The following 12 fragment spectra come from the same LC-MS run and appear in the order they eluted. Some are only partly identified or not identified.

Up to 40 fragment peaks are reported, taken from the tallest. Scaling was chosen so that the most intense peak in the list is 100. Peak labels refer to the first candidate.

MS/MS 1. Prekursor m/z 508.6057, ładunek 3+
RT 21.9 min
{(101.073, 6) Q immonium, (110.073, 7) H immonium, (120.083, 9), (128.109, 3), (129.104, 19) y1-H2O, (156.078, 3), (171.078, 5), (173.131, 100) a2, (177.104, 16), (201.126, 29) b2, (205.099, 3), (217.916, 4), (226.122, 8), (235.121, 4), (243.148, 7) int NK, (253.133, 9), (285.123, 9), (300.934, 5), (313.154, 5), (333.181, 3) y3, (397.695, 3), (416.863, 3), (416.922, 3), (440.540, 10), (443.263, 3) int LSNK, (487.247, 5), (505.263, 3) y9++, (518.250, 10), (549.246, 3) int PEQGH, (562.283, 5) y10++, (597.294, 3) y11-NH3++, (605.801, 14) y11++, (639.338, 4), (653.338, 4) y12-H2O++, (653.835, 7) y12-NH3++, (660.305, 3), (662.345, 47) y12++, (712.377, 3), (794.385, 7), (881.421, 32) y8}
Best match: TVLSNKPEQGHAS[Formyl]K (prob. 0.35); another sequence or form (prob. 0.65)
Precursor neutral mass: 1522.795 Da

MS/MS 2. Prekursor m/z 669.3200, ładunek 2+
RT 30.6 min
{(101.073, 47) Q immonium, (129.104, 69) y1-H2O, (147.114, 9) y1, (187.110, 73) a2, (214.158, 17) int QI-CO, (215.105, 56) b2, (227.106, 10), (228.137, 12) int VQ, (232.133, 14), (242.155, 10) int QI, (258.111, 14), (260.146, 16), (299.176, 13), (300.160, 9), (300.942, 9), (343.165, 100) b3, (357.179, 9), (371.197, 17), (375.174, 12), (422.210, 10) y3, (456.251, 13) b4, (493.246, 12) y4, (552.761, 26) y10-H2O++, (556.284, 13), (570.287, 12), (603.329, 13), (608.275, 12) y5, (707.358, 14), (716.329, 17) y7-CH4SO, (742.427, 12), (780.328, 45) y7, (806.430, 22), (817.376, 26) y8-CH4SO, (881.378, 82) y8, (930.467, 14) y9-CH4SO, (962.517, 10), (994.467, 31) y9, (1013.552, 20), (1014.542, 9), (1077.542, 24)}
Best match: DVQITGDDAM[Oxidation]QK isolated at M+1 (prob. 0.99)
Modified residues: oxidation on M10; Intensity explained: 71%; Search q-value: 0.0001; Precursor neutral mass: 1336.625 Da (M+1 peak); Order taken from the database: D1-V2, G6-D7, M10-Q11

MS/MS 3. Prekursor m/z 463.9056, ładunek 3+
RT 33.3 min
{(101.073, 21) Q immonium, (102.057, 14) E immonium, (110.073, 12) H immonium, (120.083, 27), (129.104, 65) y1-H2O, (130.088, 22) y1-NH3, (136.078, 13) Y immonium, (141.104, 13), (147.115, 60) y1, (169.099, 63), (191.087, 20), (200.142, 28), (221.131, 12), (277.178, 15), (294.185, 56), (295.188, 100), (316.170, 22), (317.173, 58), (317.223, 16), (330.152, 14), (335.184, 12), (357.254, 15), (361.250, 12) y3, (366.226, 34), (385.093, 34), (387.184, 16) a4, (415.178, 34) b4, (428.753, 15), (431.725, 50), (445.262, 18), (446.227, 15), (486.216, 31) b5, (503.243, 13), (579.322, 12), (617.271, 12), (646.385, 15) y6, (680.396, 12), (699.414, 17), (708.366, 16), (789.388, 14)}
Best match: HGGYAQEADVTIK isolated at M+1 (prob. 0.90)
Modified residues: none; Intensity explained: 30%; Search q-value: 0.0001; Precursor neutral mass: 1388.695 Da (M+1 peak); Order taken from the database: H1-Y4, Q6-E7, A8-V10, T11-I12

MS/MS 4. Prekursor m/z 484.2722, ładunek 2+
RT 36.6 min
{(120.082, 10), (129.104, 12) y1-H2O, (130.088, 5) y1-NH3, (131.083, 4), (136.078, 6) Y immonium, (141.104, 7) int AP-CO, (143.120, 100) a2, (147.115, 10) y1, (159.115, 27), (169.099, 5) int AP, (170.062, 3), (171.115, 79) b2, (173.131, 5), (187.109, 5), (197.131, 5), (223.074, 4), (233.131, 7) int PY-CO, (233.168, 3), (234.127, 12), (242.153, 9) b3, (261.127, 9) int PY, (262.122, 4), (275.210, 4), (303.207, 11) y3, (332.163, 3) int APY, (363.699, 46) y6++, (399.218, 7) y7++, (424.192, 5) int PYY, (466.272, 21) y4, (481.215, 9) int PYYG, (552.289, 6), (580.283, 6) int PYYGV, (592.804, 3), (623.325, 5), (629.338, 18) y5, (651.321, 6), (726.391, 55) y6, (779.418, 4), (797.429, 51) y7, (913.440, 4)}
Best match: AVAPYYGVK (prob. 0.99)
Modified residues: none; Intensity explained: 81%; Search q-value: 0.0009; Precursor neutral mass: 966.530 Da; Order taken from the database: A1-V2, G7-V8

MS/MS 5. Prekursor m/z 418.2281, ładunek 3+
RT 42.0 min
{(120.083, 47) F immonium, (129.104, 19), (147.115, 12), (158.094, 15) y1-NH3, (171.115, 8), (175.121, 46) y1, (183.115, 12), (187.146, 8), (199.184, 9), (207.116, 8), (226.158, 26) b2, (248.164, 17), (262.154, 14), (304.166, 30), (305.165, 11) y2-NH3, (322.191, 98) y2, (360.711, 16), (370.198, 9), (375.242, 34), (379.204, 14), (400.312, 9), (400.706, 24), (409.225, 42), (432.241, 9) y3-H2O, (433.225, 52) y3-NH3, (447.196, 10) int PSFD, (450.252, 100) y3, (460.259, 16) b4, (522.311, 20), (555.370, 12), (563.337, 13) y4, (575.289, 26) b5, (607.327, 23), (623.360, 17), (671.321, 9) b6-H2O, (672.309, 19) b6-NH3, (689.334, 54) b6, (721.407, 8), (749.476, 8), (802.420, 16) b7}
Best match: KPSFDNLQFR isolated at M+1 (prob. 0.99)
Modified residues: none; Intensity explained: 60%; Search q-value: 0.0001; Precursor neutral mass: 1251.662 Da (M+1 peak); Order taken from the database: K1-P2, S3-F4

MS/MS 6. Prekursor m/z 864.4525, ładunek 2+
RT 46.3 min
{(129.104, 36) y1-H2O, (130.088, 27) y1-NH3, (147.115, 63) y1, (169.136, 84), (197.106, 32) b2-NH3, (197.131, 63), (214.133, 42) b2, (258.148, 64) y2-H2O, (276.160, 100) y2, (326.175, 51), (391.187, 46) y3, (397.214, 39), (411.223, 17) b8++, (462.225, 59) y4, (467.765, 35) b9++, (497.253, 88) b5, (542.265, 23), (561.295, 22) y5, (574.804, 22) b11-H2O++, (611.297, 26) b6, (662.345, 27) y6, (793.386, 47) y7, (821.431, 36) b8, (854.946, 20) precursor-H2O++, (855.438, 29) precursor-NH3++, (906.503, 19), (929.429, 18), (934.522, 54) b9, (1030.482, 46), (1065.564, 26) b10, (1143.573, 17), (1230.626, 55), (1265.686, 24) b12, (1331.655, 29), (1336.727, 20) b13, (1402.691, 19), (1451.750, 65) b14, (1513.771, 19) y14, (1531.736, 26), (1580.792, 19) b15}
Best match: GRPADNPLIMTVADEK isolated at M+1 (prob. 0.99)
Modified residues: none; Intensity explained: 68%; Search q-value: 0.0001; Precursor neutral mass: 1726.890 Da (M+1 peak); Order taken from the database: G1-R2, P3-D5, P7-L8

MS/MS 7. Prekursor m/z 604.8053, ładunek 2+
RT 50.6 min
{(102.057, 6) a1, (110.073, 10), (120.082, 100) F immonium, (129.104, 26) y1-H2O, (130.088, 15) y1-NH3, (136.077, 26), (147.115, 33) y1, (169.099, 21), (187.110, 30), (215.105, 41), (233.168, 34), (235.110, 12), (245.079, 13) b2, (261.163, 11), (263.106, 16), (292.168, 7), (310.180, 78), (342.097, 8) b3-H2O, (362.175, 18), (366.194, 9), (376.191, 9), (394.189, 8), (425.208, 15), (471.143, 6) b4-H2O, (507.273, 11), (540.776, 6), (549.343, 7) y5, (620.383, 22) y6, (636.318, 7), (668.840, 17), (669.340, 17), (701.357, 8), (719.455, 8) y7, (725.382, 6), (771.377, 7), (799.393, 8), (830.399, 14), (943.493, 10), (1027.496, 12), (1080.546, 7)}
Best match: EDDEVAAAFLK isolated at M+1 (prob. 0.99)
Modified residues: none; Intensity explained: 34%; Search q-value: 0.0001; Precursor neutral mass: 1207.596 Da (M+1 peak); Order taken from the database: E1-D2, D3-E4, A7-L10

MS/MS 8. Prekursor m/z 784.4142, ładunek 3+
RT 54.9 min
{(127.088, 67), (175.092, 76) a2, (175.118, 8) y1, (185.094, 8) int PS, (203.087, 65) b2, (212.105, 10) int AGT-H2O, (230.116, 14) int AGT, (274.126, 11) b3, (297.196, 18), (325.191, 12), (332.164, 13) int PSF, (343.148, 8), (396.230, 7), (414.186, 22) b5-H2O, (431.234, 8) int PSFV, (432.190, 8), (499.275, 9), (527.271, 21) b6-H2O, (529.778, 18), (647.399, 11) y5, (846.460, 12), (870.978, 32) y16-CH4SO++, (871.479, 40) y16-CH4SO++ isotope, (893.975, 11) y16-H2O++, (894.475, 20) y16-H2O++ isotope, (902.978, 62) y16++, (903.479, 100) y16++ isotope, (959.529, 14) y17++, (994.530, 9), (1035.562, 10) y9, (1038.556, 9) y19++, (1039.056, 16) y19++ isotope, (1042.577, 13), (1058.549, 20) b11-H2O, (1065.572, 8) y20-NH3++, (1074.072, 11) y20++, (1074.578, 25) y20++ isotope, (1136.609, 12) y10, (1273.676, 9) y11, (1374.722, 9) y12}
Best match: AMAGTIPSFVTHTATTDVLIM[Oxidation]R isolated at M+2 (prob. 0.90)
Modified residues: oxidation on M21; Intensity explained: 79%; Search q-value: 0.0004; Precursor neutral mass: 2350.221 Da (M+2 peak); Order taken from the database: A1-M2, G4-T5, P7-V10, A14-D17, V18-M21

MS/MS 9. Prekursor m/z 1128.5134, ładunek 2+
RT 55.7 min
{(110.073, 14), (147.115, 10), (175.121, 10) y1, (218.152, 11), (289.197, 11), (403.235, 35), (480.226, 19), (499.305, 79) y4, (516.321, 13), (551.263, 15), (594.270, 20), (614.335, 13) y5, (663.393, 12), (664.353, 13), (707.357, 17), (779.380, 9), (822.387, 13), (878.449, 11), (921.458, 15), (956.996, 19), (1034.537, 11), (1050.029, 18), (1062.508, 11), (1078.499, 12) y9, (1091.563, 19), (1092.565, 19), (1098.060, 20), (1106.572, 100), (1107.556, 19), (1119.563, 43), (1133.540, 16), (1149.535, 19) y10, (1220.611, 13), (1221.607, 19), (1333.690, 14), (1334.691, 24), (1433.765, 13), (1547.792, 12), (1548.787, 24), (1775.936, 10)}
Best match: GLGEMDFDQLADTTM[Oxidation]DPINR isolated at M+1 (prob. 0.50); GLGEM[Oxidation]DFDQLADTTMDPINR isolated at M+1 (prob. 0.35); another sequence or form (prob. 0.15)
Precursor neutral mass: 2255.012 Da (M+1 peak)

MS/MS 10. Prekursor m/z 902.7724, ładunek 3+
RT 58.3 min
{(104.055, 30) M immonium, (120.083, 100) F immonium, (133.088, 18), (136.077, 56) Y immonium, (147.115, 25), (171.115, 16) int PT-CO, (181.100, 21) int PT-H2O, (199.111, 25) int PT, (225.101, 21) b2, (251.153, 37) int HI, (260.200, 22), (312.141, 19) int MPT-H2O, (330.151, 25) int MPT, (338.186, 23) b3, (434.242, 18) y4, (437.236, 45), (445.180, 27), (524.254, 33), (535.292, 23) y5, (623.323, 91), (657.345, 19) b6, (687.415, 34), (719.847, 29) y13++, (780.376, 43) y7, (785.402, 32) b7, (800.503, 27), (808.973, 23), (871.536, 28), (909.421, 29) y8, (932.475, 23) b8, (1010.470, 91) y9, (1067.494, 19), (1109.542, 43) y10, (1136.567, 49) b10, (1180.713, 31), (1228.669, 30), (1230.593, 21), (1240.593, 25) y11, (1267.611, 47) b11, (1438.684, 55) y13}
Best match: SHIVGYQFFGMPTMVTENMTTGTR isolated at M+1 (prob. 0.99)
Modified residues: none; Intensity explained: 66%; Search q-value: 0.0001; Precursor neutral mass: 2705.295 Da (M+1 peak); Order taken from the database: S1-H2, V4-Y6, F9-G10, P12-T13, N18-M19, T21-R24

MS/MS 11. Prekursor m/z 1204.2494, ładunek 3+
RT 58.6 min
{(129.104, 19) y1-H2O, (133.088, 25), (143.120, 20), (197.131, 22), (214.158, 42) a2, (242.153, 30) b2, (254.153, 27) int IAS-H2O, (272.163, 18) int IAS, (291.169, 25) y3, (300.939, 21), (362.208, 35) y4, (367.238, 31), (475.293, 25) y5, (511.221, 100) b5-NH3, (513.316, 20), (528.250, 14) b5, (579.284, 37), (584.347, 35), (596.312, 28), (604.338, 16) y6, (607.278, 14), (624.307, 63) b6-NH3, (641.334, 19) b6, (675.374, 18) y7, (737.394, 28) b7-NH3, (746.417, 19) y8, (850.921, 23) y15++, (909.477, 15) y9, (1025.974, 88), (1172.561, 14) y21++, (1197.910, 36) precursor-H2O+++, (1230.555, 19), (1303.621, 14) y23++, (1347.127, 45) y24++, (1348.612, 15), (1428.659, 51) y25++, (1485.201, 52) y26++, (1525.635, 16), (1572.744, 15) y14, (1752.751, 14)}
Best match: QLDNGILYSFDQDDTAIKYNEEQYAAEIASGK isolated at M+1 (prob. 0.98)
Modified residues: none; Intensity explained: 65%; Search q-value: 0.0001; Precursor neutral mass: 3609.726 Da (M+1 peak); Order taken from the database: Q1-L2, D3-G5, F10-D11, Q12-I17, Y19-Q23, S30-K32

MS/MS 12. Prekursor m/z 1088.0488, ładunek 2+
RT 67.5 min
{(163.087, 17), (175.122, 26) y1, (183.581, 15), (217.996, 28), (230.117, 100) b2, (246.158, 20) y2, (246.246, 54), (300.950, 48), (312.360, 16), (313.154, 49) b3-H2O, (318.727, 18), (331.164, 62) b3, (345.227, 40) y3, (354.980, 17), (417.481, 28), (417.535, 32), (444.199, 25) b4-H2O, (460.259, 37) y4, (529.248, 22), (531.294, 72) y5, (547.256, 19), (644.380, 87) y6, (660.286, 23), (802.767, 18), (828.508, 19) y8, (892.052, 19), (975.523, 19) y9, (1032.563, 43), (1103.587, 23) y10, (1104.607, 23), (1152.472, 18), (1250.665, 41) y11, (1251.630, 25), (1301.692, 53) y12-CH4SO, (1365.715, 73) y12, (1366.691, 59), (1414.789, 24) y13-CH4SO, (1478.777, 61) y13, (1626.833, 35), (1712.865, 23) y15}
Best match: TQTMSFIDFQM[Oxidation]AILADVAR isolated at M+1 (prob. 0.99)
Modified residues: oxidation on M11; Intensity explained: 60%; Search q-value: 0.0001; Precursor neutral mass: 2174.083 Da (M+1 peak); Order taken from the database: T1-Q2, S5-F6, A12-I13

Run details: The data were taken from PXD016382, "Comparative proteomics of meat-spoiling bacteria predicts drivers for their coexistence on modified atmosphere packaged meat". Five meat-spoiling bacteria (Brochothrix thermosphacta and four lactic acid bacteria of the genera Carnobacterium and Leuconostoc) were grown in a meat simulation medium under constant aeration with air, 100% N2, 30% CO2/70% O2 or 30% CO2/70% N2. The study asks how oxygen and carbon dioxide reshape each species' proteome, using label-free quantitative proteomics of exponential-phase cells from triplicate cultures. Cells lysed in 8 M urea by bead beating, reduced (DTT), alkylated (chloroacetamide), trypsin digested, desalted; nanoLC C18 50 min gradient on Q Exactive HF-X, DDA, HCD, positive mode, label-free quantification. Sample details: material: bacterial cells; medium: meat simulation medium; time: exponential growth phase. Protease: trypsin. Instrument = Q Exactive HF-X; fragmentation = HCD.